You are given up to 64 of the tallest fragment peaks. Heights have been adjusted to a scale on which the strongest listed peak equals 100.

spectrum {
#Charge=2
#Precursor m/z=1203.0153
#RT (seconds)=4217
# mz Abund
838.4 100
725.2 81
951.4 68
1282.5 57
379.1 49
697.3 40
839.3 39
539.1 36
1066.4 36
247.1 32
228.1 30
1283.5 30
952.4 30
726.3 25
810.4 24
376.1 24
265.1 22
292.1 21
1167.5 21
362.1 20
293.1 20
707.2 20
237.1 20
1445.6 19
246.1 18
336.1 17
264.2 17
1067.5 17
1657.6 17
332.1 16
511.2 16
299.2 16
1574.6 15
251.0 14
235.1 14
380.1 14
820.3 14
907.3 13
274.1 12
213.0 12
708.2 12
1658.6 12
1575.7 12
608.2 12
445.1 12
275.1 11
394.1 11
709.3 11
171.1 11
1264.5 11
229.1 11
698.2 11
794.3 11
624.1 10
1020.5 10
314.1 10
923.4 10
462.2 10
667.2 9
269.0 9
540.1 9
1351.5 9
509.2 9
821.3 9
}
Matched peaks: 539.1 -> b5; 725.2 -> b6; 838.4 -> b7; 951.4 -> b8; 1066.4 -> b9; 1167.5 -> b10; 1282.5 -> b11; 1445.6 -> b12; 1574.6 -> b13; 251.0 -> y2-H2O; 379.1 -> y3-H2O; 707.2 -> b6-H2O; 820.3 -> b7-H2O; 1264.5 -> b11-H2O; 1657.6 -> b14-H2O; 511.2 -> a5; 697.3 -> a6; 810.4 -> a7; 923.4 -> a8; 269.0 -> b3-H2O or y2; 540.1 -> b5+i; 726.3 -> b6+i; 839.3 -> b7+i; 952.4 -> b8+i; 1067.5 -> b9+i; 1283.5 -> b11+i; 1575.7 -> b13+i
Peptide: GNDDHWIIDTDYETYAVQYS, probability 99%
Precursor mass error: +1.2 ppm; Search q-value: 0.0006; Neutral mass: 2404.016 Da; Termini: one end was not made by the enzyme

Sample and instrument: Digest: trypsin. Which fragmentation method? HCD. Fragments were measured at unit resolution, so match them within 0.5 m/z.